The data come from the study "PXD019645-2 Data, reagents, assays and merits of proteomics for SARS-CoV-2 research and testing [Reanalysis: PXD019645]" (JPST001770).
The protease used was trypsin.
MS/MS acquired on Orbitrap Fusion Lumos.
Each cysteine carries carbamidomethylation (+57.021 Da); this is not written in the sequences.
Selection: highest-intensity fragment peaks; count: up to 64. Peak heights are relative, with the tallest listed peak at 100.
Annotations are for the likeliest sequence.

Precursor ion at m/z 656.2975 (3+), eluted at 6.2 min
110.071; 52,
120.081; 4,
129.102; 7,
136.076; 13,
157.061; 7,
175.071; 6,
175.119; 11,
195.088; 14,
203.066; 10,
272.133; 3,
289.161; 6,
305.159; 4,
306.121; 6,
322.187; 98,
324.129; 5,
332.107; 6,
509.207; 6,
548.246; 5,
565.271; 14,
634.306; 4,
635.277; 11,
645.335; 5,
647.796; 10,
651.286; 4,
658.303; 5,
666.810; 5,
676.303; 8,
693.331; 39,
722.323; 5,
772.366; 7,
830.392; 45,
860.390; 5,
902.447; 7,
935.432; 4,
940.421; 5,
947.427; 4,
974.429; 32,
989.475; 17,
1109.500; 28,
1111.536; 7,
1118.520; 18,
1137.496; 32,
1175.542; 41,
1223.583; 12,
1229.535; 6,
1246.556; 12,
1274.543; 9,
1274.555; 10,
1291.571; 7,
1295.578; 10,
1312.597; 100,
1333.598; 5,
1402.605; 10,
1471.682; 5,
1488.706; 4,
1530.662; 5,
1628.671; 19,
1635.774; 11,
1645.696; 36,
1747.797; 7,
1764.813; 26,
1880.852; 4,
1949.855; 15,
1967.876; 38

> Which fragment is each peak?
y1: 175.12
y2: 322.19
y4: 565.27
y5: 693.33
y6: 830.39
y10²⁺: 666.81
y11: 1488.71
y12: 1635.77
y13: 1764.81
y14²⁺: 940.42
b2: 203.07
b3: 332.11
b5: 635.28
b7: 860.39
b8: 974.43
b9: 1137.50
b10: 1274.56
b11: 1402.61
b12: 1530.66
b13: 1645.70
y2-NH3: 305.16
y4-NH3: 548.25
y5-NH3: 676.30
y11-NH3: 1471.68
y13-NH3: 1747.80
b13-NH3: 1628.67
a2: 175.07
a9: 1109.50
a10: 1246.56
int(HQQD): 509.21
imm H: 110.07
imm F: 120.08
imm Y: 136.08

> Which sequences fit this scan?
SDEFRPQNYHQQDFR
Est. probability: 99%

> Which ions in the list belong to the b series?
b2, b3, b5, b7, b8, b9, b10, b11, b12 and b13.